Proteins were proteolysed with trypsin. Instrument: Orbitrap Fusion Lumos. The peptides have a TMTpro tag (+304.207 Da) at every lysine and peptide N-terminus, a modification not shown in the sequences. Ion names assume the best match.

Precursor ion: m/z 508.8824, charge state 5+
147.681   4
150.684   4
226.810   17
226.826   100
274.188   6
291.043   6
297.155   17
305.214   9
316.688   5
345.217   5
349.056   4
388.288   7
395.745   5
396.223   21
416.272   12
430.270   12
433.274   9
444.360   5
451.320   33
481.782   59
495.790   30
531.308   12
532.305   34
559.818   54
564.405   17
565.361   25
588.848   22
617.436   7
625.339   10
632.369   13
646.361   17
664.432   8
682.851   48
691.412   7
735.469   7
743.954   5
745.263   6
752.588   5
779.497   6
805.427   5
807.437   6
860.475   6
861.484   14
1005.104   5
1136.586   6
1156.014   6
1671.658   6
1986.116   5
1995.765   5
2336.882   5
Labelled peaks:
y5²⁺: 481.782
b8²⁺: 559.818
b10²⁺: 682.851
y6²⁺: 532.305
y1: 451.320
b6²⁺: 495.790
y7²⁺: 588.848
y8²⁺: 646.361
b5²⁺: 430.270
b7²⁺: 531.308
b9²⁺: 625.339
whole tag: 305.214
b3²⁺: 345.217
Proposed sequence: RVEAVMAGMDITPEREK
Match confidence: 99%
PTMs: only the fixed ones; Elemental formula: C96[13C]14H188N26[15N]4O33S2; Error: +0.3 ppm; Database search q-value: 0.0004; Observed mass: 2539.376 Da